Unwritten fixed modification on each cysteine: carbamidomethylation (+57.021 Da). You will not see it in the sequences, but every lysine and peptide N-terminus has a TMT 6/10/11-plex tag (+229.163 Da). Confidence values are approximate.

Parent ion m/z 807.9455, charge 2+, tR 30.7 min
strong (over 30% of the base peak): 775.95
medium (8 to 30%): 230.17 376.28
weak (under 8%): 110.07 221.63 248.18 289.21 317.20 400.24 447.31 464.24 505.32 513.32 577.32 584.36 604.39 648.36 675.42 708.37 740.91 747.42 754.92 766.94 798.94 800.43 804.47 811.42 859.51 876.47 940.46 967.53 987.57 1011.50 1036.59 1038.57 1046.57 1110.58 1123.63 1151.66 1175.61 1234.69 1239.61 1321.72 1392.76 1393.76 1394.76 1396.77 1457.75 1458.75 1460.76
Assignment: SM[Oxidation]LAYEAVEK, confident, 99%
Mods: oxidation on M2
Monoisotopic mass: 1613.8740 Da
Intensity explained: 82%
Backbone bonds with an ion: 9 of 9
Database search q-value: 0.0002
Stretches of unproven order: none
Peak annotations:
230.17,tag ion
289.21,a1
317.20,b1
376.28,y1
400.24,b2-64
464.24,b2
505.32,y2
513.32,b3-64
577.32,b3
584.36,b4-64
604.39,y3
648.36,b4
675.42,y4
747.42,b5-64
775.95,p-64^2
798.94,p-18^2
804.47,y5
811.42,b5
876.47,b6-64
940.46,b6
967.53,y6
1011.50,b7
1038.57,y7
1046.57,b8-64
1110.58,b8
1151.66,y8
1175.61,b9-64
1234.69,y9-64
1239.61,b9

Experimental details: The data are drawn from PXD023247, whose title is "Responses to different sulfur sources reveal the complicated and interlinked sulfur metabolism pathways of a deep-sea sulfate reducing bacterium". This sample is of Oceanidesulfovibrio marinus origin. Sample details: run type: fraction series; strain: CS1; material: cells. The digestion used trypsin. The spectra come from Q Exactive Plus, and fragmentation was by HCD.